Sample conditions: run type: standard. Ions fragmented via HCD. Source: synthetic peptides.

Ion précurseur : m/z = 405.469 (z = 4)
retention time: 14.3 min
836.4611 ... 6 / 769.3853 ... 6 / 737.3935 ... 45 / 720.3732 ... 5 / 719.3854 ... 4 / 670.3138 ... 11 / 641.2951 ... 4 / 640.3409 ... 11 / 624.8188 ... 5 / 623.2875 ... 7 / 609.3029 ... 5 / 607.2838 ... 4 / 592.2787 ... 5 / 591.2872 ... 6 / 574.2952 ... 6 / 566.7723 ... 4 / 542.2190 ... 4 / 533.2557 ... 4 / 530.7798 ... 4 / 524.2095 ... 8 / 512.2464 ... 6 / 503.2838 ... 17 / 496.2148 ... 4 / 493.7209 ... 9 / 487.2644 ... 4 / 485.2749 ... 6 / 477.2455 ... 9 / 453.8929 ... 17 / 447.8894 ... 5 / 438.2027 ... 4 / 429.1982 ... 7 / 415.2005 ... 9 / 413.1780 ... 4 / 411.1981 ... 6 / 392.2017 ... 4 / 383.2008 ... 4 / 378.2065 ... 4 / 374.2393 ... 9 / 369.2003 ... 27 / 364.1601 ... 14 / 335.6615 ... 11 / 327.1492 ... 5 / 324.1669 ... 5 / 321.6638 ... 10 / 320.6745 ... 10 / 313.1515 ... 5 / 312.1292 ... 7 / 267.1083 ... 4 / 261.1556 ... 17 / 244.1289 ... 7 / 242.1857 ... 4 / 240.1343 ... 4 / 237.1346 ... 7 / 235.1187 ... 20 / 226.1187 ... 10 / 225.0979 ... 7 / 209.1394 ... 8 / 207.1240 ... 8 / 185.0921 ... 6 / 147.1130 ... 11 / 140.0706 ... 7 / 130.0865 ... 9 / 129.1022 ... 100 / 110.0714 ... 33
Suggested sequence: LKETSSHVPHEINK [0.99]
Mods: none | Calculated monoisotopic mass: 1617.8475 Da | Explained intensity: 63% | Bonds covered: 12 of 13 | Measured neutral mass: 1617.847 Da | Residues the ladder does not order: L1-K2
Fragment assignments: 110.0714 is imm H | 129.1022 is y1-H2O+ | 130.0865 is y1-NH3+ | 147.1130 is y1+ | 242.1857 is b2+ | 244.1289 is y2-NH3+ | 261.1556 is y2+ | 312.1292 is internal SSH | 320.6745 is y5++ | 324.1669 is internal SHV | 364.1601 is internal PHE | 369.2003 is y6++ | 374.2393 is y3+ | 383.2008 is y10+++ | 392.2017 is b7++ | 411.1981 is internal SSHV | 413.1780 is internal TSSH | 477.2455 is internal PHEI | 485.2749 is y4-H2O+ | 487.2644 is y8++ | 503.2838 is y4+ | 530.7798 is y9++ | 574.2952 is y10++ | 591.2872 is internal PHEIN | 624.8188 is y11++ | 640.3409 is y5+ | 719.3854 is y6-H2O+ | 720.3732 is y6-NH3+ | 737.3935 is y6+ | 836.4611 is y7+